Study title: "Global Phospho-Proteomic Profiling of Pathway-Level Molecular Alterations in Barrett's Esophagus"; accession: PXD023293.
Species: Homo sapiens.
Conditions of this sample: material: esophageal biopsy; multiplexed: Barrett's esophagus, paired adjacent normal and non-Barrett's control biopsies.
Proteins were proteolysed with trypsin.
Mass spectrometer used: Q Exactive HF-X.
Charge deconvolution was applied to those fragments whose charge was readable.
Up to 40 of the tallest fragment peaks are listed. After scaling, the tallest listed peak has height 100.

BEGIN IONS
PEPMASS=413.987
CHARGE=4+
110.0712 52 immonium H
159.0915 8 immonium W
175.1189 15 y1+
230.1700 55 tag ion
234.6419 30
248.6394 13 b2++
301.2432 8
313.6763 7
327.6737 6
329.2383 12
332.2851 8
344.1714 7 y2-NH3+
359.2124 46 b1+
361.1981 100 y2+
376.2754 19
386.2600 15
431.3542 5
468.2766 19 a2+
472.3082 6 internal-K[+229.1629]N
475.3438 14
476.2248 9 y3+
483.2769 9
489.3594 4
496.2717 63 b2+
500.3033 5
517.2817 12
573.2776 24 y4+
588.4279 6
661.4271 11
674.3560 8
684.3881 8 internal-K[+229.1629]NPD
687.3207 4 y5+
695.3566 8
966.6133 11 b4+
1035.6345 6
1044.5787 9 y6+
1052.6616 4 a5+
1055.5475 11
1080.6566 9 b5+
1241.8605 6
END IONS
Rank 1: [+229.1629]-EHIK[+229.1629]NPDWR
Certainty: 99%
Lower-ranked matches: none
Modifications: a TMT 6/10/11-plex tag on the N-terminus and a TMT 6/10/11-plex tag on K4
Chemical formula: C69[13C]8H119N19[15N]2O19
Calculated mass: 1651.9200 Da
Backbone bonds with an ion: 8 of 8
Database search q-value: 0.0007
Source protein: Importin subunit beta-1 (KPNB1, Q14974)
Organism: Homo sapiens
Observed mass: 1651.919 Da
Order not shown by the fragments: none